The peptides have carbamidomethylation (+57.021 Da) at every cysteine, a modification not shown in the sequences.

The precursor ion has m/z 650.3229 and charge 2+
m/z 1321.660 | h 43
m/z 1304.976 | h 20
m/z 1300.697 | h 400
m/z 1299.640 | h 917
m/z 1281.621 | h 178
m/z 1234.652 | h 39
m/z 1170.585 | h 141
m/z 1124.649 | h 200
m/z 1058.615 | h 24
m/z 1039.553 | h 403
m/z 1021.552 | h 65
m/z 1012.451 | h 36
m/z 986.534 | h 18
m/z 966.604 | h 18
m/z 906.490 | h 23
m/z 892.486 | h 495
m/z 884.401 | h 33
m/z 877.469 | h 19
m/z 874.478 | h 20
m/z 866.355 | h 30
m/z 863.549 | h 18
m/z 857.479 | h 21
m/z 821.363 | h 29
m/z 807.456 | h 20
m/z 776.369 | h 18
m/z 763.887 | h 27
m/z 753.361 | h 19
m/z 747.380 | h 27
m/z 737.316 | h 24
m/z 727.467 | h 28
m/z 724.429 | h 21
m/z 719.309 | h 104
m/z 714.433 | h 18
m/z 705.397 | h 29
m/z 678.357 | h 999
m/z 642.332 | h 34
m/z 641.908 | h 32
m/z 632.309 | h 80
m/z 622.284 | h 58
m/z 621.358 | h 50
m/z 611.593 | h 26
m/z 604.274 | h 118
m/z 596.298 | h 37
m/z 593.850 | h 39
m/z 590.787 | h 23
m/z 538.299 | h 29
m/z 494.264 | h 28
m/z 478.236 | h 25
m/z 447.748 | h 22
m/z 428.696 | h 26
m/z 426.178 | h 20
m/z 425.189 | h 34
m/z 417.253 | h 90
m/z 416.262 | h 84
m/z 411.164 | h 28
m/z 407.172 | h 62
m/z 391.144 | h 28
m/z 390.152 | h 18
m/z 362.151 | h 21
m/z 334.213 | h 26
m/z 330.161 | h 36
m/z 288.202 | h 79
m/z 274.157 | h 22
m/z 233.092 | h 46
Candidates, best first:
#1 EMFK[+86.0368]DFQLR [probable, 90%]
Modifications: hydroxyisobutyrylation on K4
Calculated monoisotopic mass: 1298.6329 Da
Precursor error: -1.3 ppm
Share of listed intensity explained: 63%
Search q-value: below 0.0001
Species: Mus musculus
Observed mass: 1298.631 Da
Residues whose order the peaks leave open: L8-R9
Labelled peaks: a2 233.09, y2 288.20, b3-H2O 390.15, y3 416.26, b4-H2O 604.27, b4 622.28, y5 678.36, b5-H2O 719.31, b5 737.32, y6-H2O 874.48, b6 884.40, y6 892.49, b7 1012.45, y7-H2O 1021.55, y7 1039.55, y8 1170.59, precursor 1299.64

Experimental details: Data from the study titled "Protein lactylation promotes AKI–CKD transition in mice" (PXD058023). The biological material was derived from Mus musculus. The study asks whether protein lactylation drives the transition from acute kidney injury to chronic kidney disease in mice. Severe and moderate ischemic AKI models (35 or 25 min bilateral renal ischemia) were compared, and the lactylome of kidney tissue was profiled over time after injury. Sample details: material: kidney. Proteolysis: trypsin. Analysis was carried out on timsTOF Pro. Processing: isotope clusters collapsed and converted to charge 1; other peaks left as measured.